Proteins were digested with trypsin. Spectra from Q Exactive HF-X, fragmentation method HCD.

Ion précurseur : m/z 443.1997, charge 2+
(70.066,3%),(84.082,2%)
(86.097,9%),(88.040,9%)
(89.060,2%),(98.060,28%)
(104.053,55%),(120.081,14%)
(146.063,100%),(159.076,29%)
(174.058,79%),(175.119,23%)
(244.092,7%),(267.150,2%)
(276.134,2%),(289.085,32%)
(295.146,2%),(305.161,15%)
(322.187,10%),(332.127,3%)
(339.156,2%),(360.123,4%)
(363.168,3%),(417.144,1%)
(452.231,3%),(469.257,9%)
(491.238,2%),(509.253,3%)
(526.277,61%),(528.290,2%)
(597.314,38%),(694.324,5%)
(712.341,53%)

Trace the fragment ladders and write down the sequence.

Neutral mass 884.385 Da (precursor m/z 443.1997, 2+).

y ions, from the C-terminus, starting at water plus a proton (19.018):
y1 175.119: +156.101 = R
y2 322.187: +147.068 = F
y3 469.257: +147.070 = F
y4 526.277: +57.020 = G
y5 597.314: +71.037 = A
y6 712.341: +115.027 = D
From the last y ion up to MH+: 173.05 = M with the terminal +42.01

b series | from N-terminus | start H+ (1.007):
b1 174.058: +173.051 = M with the terminal +42.01
b2 289.085: +115.027 = D
b3 360.123: +71.038 = A
b4 417.144: +57.021 = G
Subtract the last b ion from the whole peptide (MH+, less water): 450.24 = an unread stretch

We match the spectrum to [Acetyl]-MDAGFFR, calculated mass 884.385 Da.

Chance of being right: 0.99
Peak assignments: a1 = 146.063; b1 = 174.058; y4 = 526.277; imm. M = 104.053; y6 = 712.341; y5 = 597.314; b2 = 289.085; y1 = 175.119; y2-NH3 = 305.161; imm. F = 120.081; y2 = 322.187; y3 = 469.257; imm. D = 88.040; int. DAG = 244.092; y6-H2O = 694.324; b3 = 360.123; y4-NH3 = 509.253; y3-NH3 = 452.231; a3 = 332.127; int. AGF = 276.134; int. FF = 295.146; int. FF-CO = 267.150; b4 = 417.144